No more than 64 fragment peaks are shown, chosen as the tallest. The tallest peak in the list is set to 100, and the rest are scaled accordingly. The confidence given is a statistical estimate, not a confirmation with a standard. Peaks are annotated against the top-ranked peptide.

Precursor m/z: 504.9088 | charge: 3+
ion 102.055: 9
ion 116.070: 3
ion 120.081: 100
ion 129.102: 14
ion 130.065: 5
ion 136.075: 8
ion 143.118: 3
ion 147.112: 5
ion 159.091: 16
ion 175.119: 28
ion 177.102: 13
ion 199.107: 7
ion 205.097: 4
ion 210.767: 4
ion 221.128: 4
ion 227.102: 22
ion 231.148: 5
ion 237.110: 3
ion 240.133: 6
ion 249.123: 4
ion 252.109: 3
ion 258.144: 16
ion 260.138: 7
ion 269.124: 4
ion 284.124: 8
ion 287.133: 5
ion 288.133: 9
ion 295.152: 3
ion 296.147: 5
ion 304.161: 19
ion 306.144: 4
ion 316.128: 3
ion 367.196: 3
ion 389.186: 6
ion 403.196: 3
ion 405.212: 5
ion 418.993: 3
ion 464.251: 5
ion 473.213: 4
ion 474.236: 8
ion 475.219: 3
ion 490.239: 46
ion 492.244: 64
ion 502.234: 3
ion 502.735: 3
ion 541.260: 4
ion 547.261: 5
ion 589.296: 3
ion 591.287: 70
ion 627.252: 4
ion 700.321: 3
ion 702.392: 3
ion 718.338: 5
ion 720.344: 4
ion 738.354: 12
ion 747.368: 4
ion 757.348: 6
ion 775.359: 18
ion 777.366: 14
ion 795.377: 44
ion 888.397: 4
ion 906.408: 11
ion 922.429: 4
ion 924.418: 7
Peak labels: 175.119 y1 +R, 304.161 y2 +E, 490.239 y3 +W, 591.287 y4 +T, 296.147 y4^2+, 738.354 y5 +F, 795.377 y6 +G, 924.418 y7 +E, 258.144 b2 +KE, 492.244 b4 +SF, 589.296 b5 +P, 295.152 b5^2+, 718.338 b6 +E, 775.359 b7 +G, 922.429 b8 +F, 287.133 y2-NH3, 473.213 y3-NH3, 237.110 y3-NH3^2+, 720.344 y5-H2O, 777.366 y6-H2O, 389.186 y6-H2O^2+, 906.408 y7-H2O, 502.234 y8-H2O^2+, 240.133 b2-H2O, 474.236 b4-H2O, 475.219 b4-NH3, 700.321 b6-H2O, 757.348 b7-H2O, 464.251 a4, 747.368 a7, 177.102 int GF-CO, 199.107 int PE-CO, 205.097 int GF, 221.128 int FT-CO, 227.102 int PE, 249.123 int FT, 260.138 int TW-CO, 284.124 int PEG, 288.133 int TW, 306.144 int GFT, 316.128 int WE, 102.055 immonium E, 120.081 immonium F, 159.091 immonium W, 502.735 y8-H2O^2+ M+1
Best hit: KESFPEGFTWER
Confidence: 99%
Not ruled out: -
Modifications: none | Elemental formula: C70H97N17O21 | Calculated mass: 1511.7045 Da | Mass error: +0.1 ppm | Matched intensity: 88% | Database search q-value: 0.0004 | Measured neutral mass: 1511.705 Da | Specificity: one end was not made by the enzyme

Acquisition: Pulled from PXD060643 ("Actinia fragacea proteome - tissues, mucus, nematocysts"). The sample derives from Actinia fragacea. SDT lysis with sonication (tissues homogenised), FASP with trypsin digestion, C18 desalting; nano-LC-MS/MS on PepMap C18 column, Q Exactive HF, positive mode, data-dependent top-15 acquisition. Conditions of this sample: extract: SDT buffer protein extract, trypsin digest. The protease used was trypsin. Instrument: Q Exactive HF.